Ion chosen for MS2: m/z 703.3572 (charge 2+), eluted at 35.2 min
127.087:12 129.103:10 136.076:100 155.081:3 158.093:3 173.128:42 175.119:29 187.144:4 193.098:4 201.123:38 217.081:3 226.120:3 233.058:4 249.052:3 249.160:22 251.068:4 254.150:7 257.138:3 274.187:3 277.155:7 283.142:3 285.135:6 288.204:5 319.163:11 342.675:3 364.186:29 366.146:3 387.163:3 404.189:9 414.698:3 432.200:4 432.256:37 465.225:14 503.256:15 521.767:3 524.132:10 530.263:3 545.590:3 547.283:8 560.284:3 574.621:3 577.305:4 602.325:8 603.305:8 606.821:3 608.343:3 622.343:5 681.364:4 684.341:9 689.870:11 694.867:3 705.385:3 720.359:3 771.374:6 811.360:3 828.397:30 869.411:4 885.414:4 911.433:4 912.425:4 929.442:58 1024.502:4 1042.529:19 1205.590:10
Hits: {"SLYITGSHDGTVR": "high, 99%"}
Modified residues: none
Mass error: +0.1 ppm
Bonds covered: 10 of 12
Protein match: Uncharacterized protein (PTSG_01486, F2U0H1)
Protein positions: 271-283
Measured neutral mass: 1404.700 Da
Peak annotations:
136.076	immonium Y
158.093	y1-NH3
173.128	a2
175.119	y1
201.123	b2
249.160	internal LY-CO
274.187	y2
277.155	internal LY
342.675	y6 2+
364.186	b3
414.698	y8 2+
432.256	y4
465.225	y9 2+
521.767	y10 2+
547.283	y5
603.305	y11 2+
684.341	y6
771.374	y7
828.397	y8
911.433	y9-H2O
929.442	y9
1042.529	y10
1205.590	y11

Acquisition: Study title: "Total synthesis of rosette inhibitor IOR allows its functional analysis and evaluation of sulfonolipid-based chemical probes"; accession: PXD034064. For digestion, trypsin was used.